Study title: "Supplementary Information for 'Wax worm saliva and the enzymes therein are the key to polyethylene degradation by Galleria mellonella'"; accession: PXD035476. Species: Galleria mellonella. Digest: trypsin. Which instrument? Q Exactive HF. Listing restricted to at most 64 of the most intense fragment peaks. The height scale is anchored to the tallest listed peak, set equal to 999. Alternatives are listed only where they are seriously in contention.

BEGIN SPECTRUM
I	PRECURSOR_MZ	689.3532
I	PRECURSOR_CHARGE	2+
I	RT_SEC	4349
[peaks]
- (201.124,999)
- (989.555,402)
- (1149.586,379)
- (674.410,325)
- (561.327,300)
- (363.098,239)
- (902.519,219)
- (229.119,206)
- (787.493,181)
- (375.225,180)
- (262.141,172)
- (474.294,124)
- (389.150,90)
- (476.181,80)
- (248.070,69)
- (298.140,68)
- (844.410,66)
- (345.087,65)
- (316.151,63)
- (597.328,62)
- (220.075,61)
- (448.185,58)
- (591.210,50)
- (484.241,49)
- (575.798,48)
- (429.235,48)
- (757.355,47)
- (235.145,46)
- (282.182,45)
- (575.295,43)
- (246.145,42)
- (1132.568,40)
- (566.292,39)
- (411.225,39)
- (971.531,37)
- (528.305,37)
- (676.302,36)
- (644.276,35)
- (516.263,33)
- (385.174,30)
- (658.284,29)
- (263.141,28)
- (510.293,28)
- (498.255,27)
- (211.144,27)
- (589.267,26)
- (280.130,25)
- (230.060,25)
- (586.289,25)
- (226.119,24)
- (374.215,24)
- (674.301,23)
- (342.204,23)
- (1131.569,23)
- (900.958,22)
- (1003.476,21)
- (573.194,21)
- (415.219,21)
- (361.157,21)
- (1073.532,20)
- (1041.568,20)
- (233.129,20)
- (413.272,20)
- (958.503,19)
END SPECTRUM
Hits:
* DIC(cam)SDILSVLDK, 0.99
Modified residues: carbamidomethylation on C3 | Calculated mass: 1376.6857 Da | Precursor error: +4.4 ppm | Matched intensity: 82% | Protein match: 14-3-3 protein epsilon (LOC113515855, A0A6J3BW14) | Species: Galleria mellonella | Precursor neutral mass: 1376.692 Da
Annotation:
ion	m/z
y2	262.141
y3	375.225
y4	474.294
y5	561.327
y6	674.410
y7	787.493
y8	902.519
y9	989.555
y10	1149.586
y10^2	575.295
b2	229.119
b3	389.150
b4	476.181
b5	591.210
b9	1003.476
y10-18	1131.569
y10-17	1132.568
y10-18^2	566.292
b5-18	573.194
a2	201.124
a3	361.157
a4	448.185
int C(cam)S-28	220.075
int C(cam)S-18	230.060
int C(cam)S	248.070
int SDI-18	298.140
int SDI	316.151
int DIL	342.204
int C(cam)SD-18	345.087
int C(cam)SD	363.098
int SVLD	415.219
int SDIL	429.235
y10^2 13C	575.798